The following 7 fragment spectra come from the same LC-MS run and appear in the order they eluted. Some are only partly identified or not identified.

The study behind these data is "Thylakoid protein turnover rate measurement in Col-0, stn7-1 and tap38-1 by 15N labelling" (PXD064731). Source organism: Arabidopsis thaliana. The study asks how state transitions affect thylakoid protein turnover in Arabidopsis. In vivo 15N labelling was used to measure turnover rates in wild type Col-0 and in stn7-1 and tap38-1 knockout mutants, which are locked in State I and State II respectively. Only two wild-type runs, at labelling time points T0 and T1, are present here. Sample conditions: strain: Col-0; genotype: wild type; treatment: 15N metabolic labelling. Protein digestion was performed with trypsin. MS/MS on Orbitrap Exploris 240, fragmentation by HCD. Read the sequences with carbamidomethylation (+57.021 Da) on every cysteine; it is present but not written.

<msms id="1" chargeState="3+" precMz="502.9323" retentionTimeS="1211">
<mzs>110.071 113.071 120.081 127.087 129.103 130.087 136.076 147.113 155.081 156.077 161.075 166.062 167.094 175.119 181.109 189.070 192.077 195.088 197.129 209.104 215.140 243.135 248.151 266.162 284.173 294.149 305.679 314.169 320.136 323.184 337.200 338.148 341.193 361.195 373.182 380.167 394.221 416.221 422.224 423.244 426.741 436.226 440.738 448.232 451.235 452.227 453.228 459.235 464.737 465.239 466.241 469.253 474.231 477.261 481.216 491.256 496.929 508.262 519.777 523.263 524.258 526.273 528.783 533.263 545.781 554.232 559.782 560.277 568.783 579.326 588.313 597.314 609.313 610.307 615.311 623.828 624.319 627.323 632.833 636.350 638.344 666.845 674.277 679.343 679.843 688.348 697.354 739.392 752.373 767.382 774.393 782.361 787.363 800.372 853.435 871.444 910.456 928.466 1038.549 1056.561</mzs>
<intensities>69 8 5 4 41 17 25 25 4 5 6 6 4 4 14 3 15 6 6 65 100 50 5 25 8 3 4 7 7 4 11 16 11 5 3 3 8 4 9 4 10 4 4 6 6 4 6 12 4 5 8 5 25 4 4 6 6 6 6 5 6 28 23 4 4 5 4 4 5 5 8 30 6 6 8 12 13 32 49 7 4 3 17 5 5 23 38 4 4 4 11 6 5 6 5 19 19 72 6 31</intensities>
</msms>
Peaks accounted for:
y1+ 147.113
y2+ 284.173
y3+ 341.193
y4+ 469.253
y5+ 526.273
y6+ 627.323
y7+ 774.393
y8+ 871.444
y8++ 436.226
y9+ 928.466
y9++ 464.737
y10+ 1056.561
y10++ 528.783
y11++ 597.314
y12++ 632.833
y12+++ 422.224
y13++ 697.354
y13+++ 465.239
b2+ 243.135
b3+ 314.169
b4+ 451.235
b5+ 579.326
b6+ 636.350
b8++ 440.738
b10+ 1038.549
b10++ 519.777
y1-H2O+ 129.103
y1-NH3+ 130.087
y2-H2O+ 266.162
y3-H2O+ 323.184
y4-NH3+ 452.227
y6-H2O+ 609.313
y8-H2O+ 853.435
y9-H2O+ 910.456
y11-H2O++ 588.313
y12-H2O++ 623.828
y12-NH3++ 624.319
y13-H2O++ 688.348
a2+ 215.140
precursor-H2O+++ 496.929
internal-GP-CO 127.087
internal-GP 155.081
internal-GH-CO 167.094
internal-AH-CO 181.109
internal-GH 195.088
internal-AH 209.104
internal-EAH-H2O 320.136
internal-AHK 337.200
internal-EAH 338.148
internal-GQGH 380.167
internal-AHKG 394.221
internal-EAHK 466.241
Imm-H 110.071
Imm-F 120.081
What it could be:
1. LEAHKGPFTGQGHK: 0.99

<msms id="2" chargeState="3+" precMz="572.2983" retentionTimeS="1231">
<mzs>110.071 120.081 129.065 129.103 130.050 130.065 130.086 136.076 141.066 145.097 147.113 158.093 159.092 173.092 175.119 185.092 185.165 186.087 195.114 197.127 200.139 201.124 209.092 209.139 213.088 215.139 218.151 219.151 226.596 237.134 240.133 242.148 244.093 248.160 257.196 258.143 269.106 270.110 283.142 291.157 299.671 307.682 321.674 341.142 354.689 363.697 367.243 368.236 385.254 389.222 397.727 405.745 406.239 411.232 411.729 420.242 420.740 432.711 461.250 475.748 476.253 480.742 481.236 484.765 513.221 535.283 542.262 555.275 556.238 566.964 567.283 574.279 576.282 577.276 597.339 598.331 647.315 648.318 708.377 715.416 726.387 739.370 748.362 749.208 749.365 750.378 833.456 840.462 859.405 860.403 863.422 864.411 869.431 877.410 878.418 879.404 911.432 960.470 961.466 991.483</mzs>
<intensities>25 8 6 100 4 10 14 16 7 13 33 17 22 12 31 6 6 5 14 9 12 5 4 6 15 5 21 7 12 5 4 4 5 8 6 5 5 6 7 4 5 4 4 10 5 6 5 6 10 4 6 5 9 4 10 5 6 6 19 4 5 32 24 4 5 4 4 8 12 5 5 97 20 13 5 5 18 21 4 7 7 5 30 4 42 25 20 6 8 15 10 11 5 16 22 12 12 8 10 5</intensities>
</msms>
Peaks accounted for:
y1+ 147.113
y2+ 218.151
y4+ 461.250
y5+ 576.282
y6+ 647.315
y7+ 748.362
b2+ 257.196
b2++ 129.103
b3+ 385.254
b5+ 597.339
b6+ 726.387
b6++ 363.697
b7++ 420.242
b13++ 749.365
y1-NH3+ 130.086
y2-H2O+ 200.139
y2-NH3+ 201.124
y8-NH3+ 859.405
b3-H2O+ 367.243
b3-NH3+ 368.236
b6-H2O+ 708.377
b6-H2O++ 354.689
b7-H2O++ 411.232
b7-NH3++ 411.729
b8-NH3++ 475.748
internal-ADG 244.093
Imm-W 159.092
What it could be:
1. KKQPDQ[+0.9840]LQTADGWAK: 0.55
2. KKQPDQLQ[+0.9840]TADGWAK: 0.40
The peaks do not settle the modification site.

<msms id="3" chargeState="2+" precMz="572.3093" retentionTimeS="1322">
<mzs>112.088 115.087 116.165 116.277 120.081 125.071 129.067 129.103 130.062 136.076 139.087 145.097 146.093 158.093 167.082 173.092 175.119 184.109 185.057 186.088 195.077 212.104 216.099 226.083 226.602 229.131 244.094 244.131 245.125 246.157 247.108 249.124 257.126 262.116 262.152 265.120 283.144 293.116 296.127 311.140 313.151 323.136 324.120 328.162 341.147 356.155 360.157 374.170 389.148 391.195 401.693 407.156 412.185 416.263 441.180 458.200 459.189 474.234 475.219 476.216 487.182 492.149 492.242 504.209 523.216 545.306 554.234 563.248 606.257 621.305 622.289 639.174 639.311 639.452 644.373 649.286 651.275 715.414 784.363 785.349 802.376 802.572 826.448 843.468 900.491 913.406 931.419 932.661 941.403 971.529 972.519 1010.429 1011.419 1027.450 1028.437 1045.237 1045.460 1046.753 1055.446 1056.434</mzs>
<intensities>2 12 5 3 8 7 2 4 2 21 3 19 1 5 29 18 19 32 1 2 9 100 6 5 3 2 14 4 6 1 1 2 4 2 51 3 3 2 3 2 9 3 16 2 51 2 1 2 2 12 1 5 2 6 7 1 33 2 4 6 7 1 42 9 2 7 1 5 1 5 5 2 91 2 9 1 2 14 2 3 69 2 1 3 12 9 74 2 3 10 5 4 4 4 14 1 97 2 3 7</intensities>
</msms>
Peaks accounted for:
y1+ 175.119
y2+ 246.157
y4+ 416.263
y5+ 545.306
y6+ 644.373
y7+ 715.414
y8+ 843.468
y9+ 900.491
y10+ 971.529
b2+ 173.092
b3+ 244.131
y1-NH3+ 158.093
y2-NH3+ 229.131
y8-NH3+ 826.448
b4-H2O+ 283.144
b5-NH3+ 412.185
a2+ 145.097
Imm-R-NH3 112.088
What it could be:
1. TAAGQAVEGIAR: 0.90

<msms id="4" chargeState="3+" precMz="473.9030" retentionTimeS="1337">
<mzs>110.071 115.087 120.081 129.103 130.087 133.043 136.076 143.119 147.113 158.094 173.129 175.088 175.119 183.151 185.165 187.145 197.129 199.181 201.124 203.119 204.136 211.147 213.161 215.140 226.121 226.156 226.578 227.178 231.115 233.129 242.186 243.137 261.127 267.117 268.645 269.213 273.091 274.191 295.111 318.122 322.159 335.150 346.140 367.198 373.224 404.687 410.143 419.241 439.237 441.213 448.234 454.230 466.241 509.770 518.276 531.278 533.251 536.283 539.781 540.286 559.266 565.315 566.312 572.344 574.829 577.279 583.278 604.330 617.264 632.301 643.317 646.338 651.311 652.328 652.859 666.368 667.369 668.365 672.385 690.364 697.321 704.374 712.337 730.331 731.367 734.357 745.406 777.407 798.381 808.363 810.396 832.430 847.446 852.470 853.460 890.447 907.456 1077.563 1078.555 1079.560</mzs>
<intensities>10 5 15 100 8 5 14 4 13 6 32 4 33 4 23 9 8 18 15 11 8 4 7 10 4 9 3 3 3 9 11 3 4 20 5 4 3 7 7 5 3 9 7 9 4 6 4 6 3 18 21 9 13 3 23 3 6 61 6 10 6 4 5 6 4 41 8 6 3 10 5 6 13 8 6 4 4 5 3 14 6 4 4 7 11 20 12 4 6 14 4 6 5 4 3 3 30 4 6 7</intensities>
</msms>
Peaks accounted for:
y1+ 175.119
y2+ 335.150
y3+ 448.234
y4+ 577.279
y5+ 690.364
y6+ 777.407
b2+ 242.186
b6+ 643.317
b6++ 322.159
b7+ 730.331
y1-NH3+ 158.094
y2-NH3+ 318.122
y4-H2O+ 559.266
b7-H2O+ 712.337
Imm-C(cam) 133.043
What it could be:
1. LKN[+0.9840]GNDSLEICR: 0.80
2. LKNGN[+0.9840]DSLEICR: 0.15
The peaks do not settle the modification site.

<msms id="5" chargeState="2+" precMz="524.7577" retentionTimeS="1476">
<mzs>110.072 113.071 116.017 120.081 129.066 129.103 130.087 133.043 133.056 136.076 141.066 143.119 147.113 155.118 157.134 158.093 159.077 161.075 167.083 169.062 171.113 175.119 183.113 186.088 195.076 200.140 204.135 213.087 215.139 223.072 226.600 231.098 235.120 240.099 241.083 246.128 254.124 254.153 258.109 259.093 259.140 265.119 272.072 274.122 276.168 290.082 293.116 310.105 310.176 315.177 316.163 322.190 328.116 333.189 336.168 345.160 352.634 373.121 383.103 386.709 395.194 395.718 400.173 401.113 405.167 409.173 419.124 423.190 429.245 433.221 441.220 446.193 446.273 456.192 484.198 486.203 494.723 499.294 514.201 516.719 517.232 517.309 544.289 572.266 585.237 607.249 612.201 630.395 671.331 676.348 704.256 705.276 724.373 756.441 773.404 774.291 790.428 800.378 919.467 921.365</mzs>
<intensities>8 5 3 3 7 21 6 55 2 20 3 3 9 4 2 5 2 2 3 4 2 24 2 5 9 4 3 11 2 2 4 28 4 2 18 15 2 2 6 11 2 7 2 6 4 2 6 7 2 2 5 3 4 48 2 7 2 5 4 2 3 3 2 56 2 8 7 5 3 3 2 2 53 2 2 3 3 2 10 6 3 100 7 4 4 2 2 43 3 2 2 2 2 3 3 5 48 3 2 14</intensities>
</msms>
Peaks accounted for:
y1+ 175.119
y2+ 276.168
y3+ 333.189
y4+ 446.273
y5+ 517.309
y6+ 630.395
y7+ 790.428
y7++ 395.718
y8+ 919.467
b2+ 259.093
b3+ 419.124
y1-NH3+ 158.093
y2-NH3+ 259.140
y3-H2O+ 315.177
y3-NH3+ 316.163
y4-NH3+ 429.245
y7-NH3+ 773.404
y7-H2O++ 386.709
b2-H2O+ 241.083
b3-H2O+ 401.113
b4-H2O+ 514.201
b5-H2O+ 585.237
a2+ 231.098
internal-GT-H2O 141.066
internal-LG-CO 143.119
internal-GT 159.077
internal-LG 171.113
internal-CL-CO 246.128
internal-CL 274.122
internal-Q[+0.9840]C 290.082
internal-CLA 345.160
Imm-C(cam) 133.043
What it could be:
1. EQ[+0.9840]CLALGTR: 0.99

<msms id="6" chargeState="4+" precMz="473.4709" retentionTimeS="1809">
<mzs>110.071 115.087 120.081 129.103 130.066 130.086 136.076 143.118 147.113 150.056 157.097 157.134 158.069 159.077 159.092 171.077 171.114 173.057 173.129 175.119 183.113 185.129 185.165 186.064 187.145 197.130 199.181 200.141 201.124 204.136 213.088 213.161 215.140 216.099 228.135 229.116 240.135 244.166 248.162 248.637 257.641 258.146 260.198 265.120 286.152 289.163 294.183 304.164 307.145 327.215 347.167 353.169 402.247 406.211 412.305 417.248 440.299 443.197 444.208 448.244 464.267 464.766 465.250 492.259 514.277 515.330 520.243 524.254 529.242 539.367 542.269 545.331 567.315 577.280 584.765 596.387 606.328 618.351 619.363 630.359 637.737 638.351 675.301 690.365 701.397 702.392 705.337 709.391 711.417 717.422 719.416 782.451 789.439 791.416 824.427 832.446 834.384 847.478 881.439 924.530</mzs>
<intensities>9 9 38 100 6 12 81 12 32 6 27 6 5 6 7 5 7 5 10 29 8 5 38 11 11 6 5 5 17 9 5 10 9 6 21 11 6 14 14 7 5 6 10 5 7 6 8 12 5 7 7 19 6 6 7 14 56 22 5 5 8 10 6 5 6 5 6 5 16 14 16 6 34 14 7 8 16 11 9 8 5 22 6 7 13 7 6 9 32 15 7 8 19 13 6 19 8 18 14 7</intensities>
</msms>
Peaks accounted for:
y1+ 175.119
y2+ 304.164
y3+ 417.248
y4+ 545.331
y8++ 529.242
y10++ 675.301
b4+ 443.197
b5+ 542.269
b6+ 705.337
b6++ 353.169
b7+ 834.384
y2-H2O+ 286.152
y8-H2O++ 520.243
y9-H2O++ 584.765
b5-H2O+ 524.254
a5+ 514.277
Imm-F 120.081
Imm-Y 136.076
What it could be:
1. NRDGVYEPDFEKLER with an aluminium ion in place of three protons (+23.958 Da) (unlocalised): 0.90

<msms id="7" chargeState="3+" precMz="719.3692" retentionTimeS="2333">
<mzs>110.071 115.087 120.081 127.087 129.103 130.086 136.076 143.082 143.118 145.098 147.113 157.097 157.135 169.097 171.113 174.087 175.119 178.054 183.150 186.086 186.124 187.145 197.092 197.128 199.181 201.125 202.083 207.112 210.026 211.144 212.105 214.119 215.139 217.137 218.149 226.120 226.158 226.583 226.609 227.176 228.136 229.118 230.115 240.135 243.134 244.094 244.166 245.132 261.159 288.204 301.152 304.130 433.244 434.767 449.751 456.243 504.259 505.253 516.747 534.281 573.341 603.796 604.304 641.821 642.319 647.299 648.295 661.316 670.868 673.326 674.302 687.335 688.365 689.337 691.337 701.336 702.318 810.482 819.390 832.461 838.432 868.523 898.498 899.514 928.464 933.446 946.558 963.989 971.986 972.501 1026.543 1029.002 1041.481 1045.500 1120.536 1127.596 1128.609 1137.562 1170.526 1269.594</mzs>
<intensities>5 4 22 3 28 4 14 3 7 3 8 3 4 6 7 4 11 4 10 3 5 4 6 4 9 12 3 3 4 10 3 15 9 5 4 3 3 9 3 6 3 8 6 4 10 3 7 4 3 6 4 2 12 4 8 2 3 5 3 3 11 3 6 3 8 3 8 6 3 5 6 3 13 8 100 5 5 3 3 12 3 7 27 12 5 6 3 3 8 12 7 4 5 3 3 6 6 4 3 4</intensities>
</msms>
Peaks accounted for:
y1+ 175.119
y2+ 288.204
y5+ 573.341
y6+ 688.365
y8+ 898.498
y8++ 449.751
y9+ 1026.543
y10+ 1127.596
y17++ 928.464
y18++ 971.986
y19++ 1029.002
b2+ 214.119
b3+ 301.152
b2-NH3+ 197.092
a2+ 186.124
What it could be:
1. VNSGGDEEKITQPLDGVEIR: 0.99